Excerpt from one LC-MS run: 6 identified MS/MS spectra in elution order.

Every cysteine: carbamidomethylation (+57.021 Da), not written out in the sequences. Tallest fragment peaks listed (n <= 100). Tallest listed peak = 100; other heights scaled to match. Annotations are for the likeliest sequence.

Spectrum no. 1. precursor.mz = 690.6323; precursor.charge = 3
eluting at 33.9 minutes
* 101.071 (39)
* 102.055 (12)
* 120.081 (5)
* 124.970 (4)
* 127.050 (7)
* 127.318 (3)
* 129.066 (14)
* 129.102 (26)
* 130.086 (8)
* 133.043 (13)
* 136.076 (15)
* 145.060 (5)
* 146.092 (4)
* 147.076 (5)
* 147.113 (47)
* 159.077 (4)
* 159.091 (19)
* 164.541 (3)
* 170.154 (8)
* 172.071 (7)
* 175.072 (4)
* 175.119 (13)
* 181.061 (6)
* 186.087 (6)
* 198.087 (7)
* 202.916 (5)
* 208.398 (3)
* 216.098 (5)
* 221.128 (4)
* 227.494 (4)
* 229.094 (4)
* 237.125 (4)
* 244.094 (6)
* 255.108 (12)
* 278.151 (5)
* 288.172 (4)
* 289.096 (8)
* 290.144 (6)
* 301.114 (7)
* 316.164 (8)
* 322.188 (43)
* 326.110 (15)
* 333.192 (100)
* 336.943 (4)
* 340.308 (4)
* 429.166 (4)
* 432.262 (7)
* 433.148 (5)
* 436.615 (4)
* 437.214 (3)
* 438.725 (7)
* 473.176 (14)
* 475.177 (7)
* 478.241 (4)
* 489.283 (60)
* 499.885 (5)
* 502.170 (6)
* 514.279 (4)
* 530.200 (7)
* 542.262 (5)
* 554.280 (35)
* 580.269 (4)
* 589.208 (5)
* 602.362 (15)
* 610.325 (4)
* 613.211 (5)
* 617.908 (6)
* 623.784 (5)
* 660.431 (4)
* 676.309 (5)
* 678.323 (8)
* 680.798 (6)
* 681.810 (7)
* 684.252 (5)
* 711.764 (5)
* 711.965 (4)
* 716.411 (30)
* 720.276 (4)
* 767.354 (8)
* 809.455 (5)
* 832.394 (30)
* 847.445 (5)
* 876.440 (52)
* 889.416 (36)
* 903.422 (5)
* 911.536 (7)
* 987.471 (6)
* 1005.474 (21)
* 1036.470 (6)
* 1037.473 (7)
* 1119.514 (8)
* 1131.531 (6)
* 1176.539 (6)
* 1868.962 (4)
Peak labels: 333.192 y2; 489.283 y4; 876.440 y7; 147.113 y1; 101.071 imm(Q); 716.411 y6; 129.102 y1-H2O; 1005.474 y8; 159.091 imm(W); 602.362 y5; 133.043 imm(C(cam)); 102.055 imm(E); 255.108 b3-H2O; 1119.514 y9; 316.164 y2-NH3; 130.086 y1-NH3; 289.096 int(QC); 172.071 int(GN); 127.050 b2-H2O; 432.262 y3; 301.114 int(GNE); 198.087 int(SQ-H2O); 438.725 y7^2; 987.471 y8-H2O; 244.094 int(NE); 1176.539 y10; 433.148 b4; 147.076 int(SS-CO); 623.784 y11-NH3^2; 216.098 int(SQ); 145.060 b2; 159.077 int(SA); 580.269 y10-NH3^2; 175.072 int(SS)
ID: GSQCQSASSGNECNLGVWK at M+1
Est. probability: 90%
Mods: only the fixed ones | Share of listed intensity explained: 55% | Organism: Homo sapiens | Stretches of unproven order: G1-S2, Q3-C4, Q5-S9

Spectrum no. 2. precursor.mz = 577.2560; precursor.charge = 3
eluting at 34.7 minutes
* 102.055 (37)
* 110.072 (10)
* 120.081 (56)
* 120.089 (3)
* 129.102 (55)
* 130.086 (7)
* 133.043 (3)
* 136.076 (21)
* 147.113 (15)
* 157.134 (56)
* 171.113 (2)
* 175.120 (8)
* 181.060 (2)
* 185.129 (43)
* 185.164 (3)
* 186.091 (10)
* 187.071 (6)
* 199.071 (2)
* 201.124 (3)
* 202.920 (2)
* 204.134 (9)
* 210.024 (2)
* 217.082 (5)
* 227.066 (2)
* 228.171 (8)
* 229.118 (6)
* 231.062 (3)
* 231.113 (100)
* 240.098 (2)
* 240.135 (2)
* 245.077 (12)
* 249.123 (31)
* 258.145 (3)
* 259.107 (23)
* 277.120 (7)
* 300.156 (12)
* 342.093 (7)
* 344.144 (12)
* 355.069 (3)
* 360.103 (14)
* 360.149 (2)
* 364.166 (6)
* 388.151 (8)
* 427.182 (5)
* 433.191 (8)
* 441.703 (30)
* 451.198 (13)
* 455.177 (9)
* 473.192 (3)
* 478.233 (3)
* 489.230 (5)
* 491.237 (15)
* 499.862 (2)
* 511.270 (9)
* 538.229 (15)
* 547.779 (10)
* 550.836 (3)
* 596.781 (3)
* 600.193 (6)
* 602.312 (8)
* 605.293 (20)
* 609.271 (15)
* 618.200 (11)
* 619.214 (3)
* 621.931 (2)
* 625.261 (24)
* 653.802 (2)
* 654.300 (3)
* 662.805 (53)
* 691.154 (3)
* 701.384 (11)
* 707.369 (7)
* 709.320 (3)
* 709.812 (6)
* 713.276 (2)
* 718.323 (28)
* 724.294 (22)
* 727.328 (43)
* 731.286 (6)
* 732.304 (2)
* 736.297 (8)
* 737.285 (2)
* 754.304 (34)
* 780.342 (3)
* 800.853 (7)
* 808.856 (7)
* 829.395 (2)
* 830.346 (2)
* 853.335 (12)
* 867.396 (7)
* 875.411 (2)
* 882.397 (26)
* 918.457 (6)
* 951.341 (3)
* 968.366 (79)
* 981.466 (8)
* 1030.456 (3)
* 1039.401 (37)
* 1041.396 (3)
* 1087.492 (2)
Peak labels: 120.081 imm(F); 129.102 y1-H2O; 662.805 y12^2; 727.328 y13^2; 102.055 a1; 754.304 y7; 249.123 a2; 441.703 y8^2; 718.323 y13-H2O^2; 882.397 y8; 625.261 y6; 259.107 b2-H2O; 605.293 y11^2; 147.113 y1; 538.229 y5; 491.237 y9^2; 360.103 int(EDD); 451.198 y4; 344.144 int(DDL); 245.077 int(ED); 618.200 b5-H2O; 547.779 y10^2; 204.134 y2; 433.191 y4-H2O; 736.297 y7-H2O; 981.466 y9; 388.151 b3-H2O; 228.171 int(VK); 342.093 int(EDD-H2O); 130.086 y1-NH3; 277.120 b2; 229.118 int(DL); 731.286 b6-H2O; 364.166 y3; 217.082 int(ES); 231.062 int(DD); 654.300 y12-H2O^2 iso1; 258.145 int(KE); 201.124 int(DL-CO); 133.043 imm(C(cam)); 653.802 y12-H2O^2; 199.071 int(ES-H2O); 1087.492 b9-H2O; 227.066 int(ED-H2O); 240.135 int(KE-H2O)
ID: EFEDDLVKESSSCGK
Est. probability: 99%
Mods: only the fixed ones | Share of listed intensity explained: 54% | Organism: Homo sapiens | Stretches of unproven order: E1-F2

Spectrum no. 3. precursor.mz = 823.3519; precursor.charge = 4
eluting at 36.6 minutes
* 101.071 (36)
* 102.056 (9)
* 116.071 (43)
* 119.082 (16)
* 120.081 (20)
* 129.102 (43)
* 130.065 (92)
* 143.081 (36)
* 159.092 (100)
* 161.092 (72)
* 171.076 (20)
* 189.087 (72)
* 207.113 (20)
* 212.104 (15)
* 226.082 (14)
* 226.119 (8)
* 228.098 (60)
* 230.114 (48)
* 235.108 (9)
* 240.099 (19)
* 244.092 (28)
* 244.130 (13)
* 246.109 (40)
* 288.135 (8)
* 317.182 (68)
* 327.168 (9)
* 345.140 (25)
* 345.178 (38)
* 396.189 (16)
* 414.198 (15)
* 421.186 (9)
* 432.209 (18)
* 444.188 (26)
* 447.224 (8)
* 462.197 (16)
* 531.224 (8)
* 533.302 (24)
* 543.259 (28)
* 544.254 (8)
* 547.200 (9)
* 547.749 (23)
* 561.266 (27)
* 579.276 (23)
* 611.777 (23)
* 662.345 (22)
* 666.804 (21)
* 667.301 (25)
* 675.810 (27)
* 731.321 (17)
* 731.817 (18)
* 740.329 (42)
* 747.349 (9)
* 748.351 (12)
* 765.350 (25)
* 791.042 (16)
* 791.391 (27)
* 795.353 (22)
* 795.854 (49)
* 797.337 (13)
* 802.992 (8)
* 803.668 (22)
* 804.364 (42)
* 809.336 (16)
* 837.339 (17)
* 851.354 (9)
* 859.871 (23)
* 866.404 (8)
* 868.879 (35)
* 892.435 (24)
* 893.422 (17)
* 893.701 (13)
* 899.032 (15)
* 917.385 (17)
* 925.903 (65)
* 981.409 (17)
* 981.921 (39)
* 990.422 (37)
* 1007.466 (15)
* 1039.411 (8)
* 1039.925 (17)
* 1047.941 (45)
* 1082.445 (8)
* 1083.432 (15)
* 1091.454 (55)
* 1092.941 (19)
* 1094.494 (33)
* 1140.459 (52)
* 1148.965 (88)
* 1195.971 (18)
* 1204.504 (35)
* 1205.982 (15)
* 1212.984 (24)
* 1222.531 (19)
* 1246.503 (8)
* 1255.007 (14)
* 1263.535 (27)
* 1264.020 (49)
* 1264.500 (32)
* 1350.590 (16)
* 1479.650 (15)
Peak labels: 159.092 imm(W); 1148.965 y20^2; 161.092 a2; 189.087 b2; 317.182 a4; 925.903 y16^2; 228.098 b3-H2O; 1091.454 y19^2; 1140.459 y20-NH3^2; 795.854 y14-NH3^2; 230.114 int(TQ); 1047.941 y18^2; 129.102 y1-H2O; 740.329 y13^2; 804.364 y14^2; 246.109 b3; 981.921 y17-NH3^2; 345.178 b4; 990.422 y17^2; 101.071 imm(Q); 868.879 y15^2; 1094.494 y10; 244.092 int(QD); 675.810 y12^2; 791.391 y7; 1263.535 y22^2; 561.266 b6-H2O; 765.350 b7; 667.301 y12-NH3^2; 345.140 int(TQD); 533.302 y5; 1212.984 y21^2; 892.435 y8; 579.276 b6; 547.749 y10^2; 611.777 y11^2; 859.871 y15-H2O^2; 662.345 y6; 795.353 y14-H2O^2; 666.804 y12-H2O^2; 207.113 int(SF-CO); 120.081 imm(F); 171.076 b2-H2O; 432.209 b5; 731.817 y13-NH3^2; 917.385 y16-NH3^2; 981.409 y17-H2O^2; 731.321 y13-H2O^2; 1350.590 y12; 414.198 b5-H2O; 1007.466 y9; 1479.650 y13; 212.104 int(TQ-H2O); 1255.007 y22-NH3^2; 244.130 int(GVS); 747.349 b7-H2O; 421.186 int(SFW); 235.108 int(SF); 102.056 imm(E); 327.168 b4-H2O; 866.404 b8; 226.119 int(GVS-H2O); 1039.411 y18-NH3^2; 1082.445 y19-H2O^2; 288.135 int(WT)
ID: STGVSFWTQDSDENEQEQQSDTEEGSNKK
Est. probability: 99%
Mods: none | Share of listed intensity explained: 73% | Organism: Homo sapiens | Stretches of unproven order: S1-T2, G25-K29

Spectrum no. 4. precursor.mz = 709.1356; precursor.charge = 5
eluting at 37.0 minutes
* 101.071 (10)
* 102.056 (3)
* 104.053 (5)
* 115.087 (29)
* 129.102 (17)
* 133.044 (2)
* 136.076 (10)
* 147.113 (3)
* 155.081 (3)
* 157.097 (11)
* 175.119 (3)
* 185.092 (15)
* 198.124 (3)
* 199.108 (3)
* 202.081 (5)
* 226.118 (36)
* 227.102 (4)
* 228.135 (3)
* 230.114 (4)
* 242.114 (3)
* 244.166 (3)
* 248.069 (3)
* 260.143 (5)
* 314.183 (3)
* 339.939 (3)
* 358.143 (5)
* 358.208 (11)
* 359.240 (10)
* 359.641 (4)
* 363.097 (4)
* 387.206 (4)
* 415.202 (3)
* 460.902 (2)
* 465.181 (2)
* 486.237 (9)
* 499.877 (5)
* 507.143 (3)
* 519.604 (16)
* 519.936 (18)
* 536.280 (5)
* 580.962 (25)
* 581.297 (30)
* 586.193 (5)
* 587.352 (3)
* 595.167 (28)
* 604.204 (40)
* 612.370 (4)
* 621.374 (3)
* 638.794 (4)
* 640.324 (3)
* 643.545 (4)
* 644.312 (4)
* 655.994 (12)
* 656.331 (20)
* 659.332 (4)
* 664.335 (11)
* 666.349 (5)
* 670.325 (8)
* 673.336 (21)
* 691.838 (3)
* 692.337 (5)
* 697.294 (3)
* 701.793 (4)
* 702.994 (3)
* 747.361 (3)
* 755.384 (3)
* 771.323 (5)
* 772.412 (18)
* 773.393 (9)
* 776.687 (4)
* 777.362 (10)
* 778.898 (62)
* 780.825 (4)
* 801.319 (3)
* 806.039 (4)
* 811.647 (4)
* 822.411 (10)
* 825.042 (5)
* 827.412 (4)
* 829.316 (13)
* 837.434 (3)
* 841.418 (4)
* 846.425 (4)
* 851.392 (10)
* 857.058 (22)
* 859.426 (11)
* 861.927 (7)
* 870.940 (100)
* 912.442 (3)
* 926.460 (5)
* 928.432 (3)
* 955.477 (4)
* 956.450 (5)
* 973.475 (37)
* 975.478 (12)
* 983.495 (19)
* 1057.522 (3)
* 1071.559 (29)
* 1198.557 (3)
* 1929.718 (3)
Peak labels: 870.940 y15^2; 778.898 y13^2; 604.204 int(PGSCSD); 973.475 b9; 226.118 int(QP); 581.297 y15^3 iso1; 1071.559 y9; 580.962 y15^3; 857.058 y23^3; 673.336 b6; 656.331 y17^3 iso1; 983.495 y17^2; 772.412 b7; 519.936 y13^3 iso1; 519.604 y13^3; 185.092 int(PS); 655.994 y17^3; 358.208 b3; 859.426 b8; 157.097 int(PS-CO); 136.076 imm(Y); 822.411 y14^2; 359.240 y3; 101.071 imm(Q); 486.237 int(PEMK); 670.325 int(PSPEMK); 861.927 y15-H2O^2; 358.143 int(PEM); 260.143 int(MK); 956.450 b9-NH3; 536.280 y9^2; 202.081 int(SN); 926.460 y16-NH3^2; 104.053 imm(M); 955.477 b9-H2O; 230.114 int(TQ); 363.097 int(CSD); 776.687 y20^3; 841.418 b8-H2O; 227.102 int(PE); 415.202 int(PSMV); 837.434 y7; 248.069 int(SC); 755.384 b7-NH3; 102.056 imm(E); 587.352 y5; 242.114 int(PGS); 228.135 b4^2; 198.124 int(QP-CO); 175.119 y1; 155.081 int(PG); 199.108 int(PE-CO); 133.044 imm(C(cam))
ID: KTQPSMVSNPGSCSDPQPSPEMKPHSYLDAIR
Est. probability: 99%
Mods: only the fixed ones | Share of listed intensity explained: 72% | Organism: Homo sapiens | Stretches of unproven order: K1-Q3, S5-M6, P10-S12, C13-D15, P16-Q17, P20-K23, P24-H25, S26-Y27, L28-D29, A30-I31

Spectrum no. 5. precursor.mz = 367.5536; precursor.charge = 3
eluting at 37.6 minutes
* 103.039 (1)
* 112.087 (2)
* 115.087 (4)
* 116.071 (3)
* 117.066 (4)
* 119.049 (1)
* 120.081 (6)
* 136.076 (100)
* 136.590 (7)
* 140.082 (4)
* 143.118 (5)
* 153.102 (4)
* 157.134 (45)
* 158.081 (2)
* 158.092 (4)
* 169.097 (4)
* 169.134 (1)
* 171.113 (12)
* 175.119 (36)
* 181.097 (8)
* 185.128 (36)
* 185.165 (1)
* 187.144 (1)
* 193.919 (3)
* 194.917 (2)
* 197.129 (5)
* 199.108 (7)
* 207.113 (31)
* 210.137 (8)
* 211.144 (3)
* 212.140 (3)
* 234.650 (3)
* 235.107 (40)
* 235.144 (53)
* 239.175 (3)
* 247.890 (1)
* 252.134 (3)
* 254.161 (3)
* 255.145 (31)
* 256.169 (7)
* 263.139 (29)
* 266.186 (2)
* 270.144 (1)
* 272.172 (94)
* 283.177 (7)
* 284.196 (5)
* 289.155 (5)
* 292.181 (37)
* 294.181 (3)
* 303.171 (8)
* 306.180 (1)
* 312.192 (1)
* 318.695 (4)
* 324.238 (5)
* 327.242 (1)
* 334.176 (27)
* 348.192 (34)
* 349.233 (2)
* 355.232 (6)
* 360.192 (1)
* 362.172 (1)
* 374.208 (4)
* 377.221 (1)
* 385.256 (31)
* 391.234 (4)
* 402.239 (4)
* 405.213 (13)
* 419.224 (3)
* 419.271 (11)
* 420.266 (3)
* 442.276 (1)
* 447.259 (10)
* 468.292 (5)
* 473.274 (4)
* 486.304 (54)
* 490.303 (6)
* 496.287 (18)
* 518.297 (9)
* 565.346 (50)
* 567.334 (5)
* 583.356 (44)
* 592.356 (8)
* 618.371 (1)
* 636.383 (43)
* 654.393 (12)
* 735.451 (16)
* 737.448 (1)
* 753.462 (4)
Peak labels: 136.076 imm(Y); 272.172 y2; 486.304 y4; 235.144 y4-NH3^2; 565.346 y5-H2O; 157.134 a2; 583.356 y5; 636.383 y6-H2O; 235.107 int(AY); 292.181 y5^2; 175.119 y1; 185.128 b2; 348.192 b3; 207.113 int(AY-CO); 385.256 y3; 255.145 y2-NH3; 263.139 int(YV); 334.176 int(AYV); 735.451 y7-H2O; 405.213 int(AYVA); 171.113 int(VA); 654.393 y6; 447.259 b4; 518.297 b5; 181.097 int(PT-H2O); 199.108 int(PT); 283.177 y5-H2O^2; 136.590 y2^2; 490.303 a5; 468.292 y4-H2O; 143.118 int(VA-CO); 318.695 y6-H2O^2; 169.097 int(AP); 158.092 y1-NH3; 753.462 y7; 211.144 int(IP); 294.181 int(PTI-H2O); 252.134 int(APT-H2O); 254.161 y2-H2O; 234.650 y4-H2O^2; 112.087 imm(R-NH3); 270.144 int(APT); 306.180 y8^3; 312.192 int(PTI)
ID: LAYVAPTIPR
Est. probability: 99%
Mods: none | Share of listed intensity explained: 85% | Organism: Homo sapiens | Stretches of unproven order: L1-A2

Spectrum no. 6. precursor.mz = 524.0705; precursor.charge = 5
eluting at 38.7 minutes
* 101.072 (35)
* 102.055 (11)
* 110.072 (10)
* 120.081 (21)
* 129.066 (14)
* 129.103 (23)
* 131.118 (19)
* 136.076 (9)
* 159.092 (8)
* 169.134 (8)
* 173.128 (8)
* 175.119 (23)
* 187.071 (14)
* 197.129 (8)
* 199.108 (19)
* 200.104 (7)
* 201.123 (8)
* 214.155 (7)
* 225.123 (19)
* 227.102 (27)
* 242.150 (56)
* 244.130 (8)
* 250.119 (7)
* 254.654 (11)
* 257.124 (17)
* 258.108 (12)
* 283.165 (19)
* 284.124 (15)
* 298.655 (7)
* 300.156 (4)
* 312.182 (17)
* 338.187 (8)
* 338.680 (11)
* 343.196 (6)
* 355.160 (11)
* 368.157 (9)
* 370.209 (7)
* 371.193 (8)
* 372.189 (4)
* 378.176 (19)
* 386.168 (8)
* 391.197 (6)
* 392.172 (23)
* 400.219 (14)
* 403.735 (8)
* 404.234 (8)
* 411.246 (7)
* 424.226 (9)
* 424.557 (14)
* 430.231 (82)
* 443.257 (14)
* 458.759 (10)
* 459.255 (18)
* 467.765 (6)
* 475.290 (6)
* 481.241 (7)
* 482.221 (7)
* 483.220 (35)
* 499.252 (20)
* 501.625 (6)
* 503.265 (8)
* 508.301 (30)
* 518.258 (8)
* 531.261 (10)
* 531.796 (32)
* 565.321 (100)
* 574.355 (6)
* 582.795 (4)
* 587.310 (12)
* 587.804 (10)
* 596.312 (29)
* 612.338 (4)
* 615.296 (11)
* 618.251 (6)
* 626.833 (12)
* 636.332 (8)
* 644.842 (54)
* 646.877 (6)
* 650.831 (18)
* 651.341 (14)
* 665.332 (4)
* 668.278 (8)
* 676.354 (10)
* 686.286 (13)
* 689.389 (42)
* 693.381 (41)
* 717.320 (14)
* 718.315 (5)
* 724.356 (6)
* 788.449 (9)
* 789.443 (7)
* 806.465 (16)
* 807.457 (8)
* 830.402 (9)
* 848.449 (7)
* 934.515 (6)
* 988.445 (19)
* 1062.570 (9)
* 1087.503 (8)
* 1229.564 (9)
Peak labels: 565.321 y5; 430.231 y12^3; 242.150 b2; 644.842 y12^2; 693.381 y6; 483.220 int(PEGAQ); 101.072 imm(Q); 531.796 y10^2; 508.301 y4; 596.312 y11^2; 227.102 int(PE); 175.119 y1; 499.252 b5; 283.165 y5^2; 199.108 int(PE-CO); 225.123 b2-NH3; 459.255 y8-NH3^2; 312.182 y2; 257.124 int(QAG); 806.465 y7; 284.124 int(PEG); 129.066 int(AG); 651.341 b7-H2O; 400.219 int(KDGV); 187.071 int(GE); 587.310 y11-H2O^2; 258.108 int(AGE); 338.680 y6-NH3^2; 102.055 imm(E); 254.654 y4^2; 615.296 b12^2; 355.160 int(PEGA); 676.354 y6-NH3; 587.804 y11-NH3^2; 110.072 imm(H); 404.234 y7^2 iso1; 403.735 y7^2; 197.129 int(VP); 169.134 int(VP-CO); 244.130 int(KD); 371.193 int(AGEI); 386.168 int(QAGE); 636.332 y12-NH3^2; 411.246 y3; 214.155 a2; 200.104 int(QA); 481.241 b5-H2O; 482.221 b5-NH3; 789.443 y7-NH3; 370.209 b4; 934.515 y8; 467.765 y8^2; 612.338 b6; 300.156 int(GEI)
ID: IQAGEIGEMKDGVPEGAQLQGPVHR
Est. probability: 99%
Mods: none | Share of listed intensity explained: 67% | Organism: Homo sapiens | Stretches of unproven order: I1-Q2, A3-G4, G7-G12, G16-A17

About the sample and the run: The specimen is from Homo sapiens. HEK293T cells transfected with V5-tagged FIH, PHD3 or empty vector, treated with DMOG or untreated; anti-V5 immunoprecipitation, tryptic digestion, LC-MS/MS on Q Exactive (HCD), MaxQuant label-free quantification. Sample details: strain: HEK293T; medium: DMEM with 10% fetal calf serum and 2 mM glutamine; method: Q Exactive, HCD, label-free. Protein digestion was performed with trypsin. Peptide fragmentation: HCD.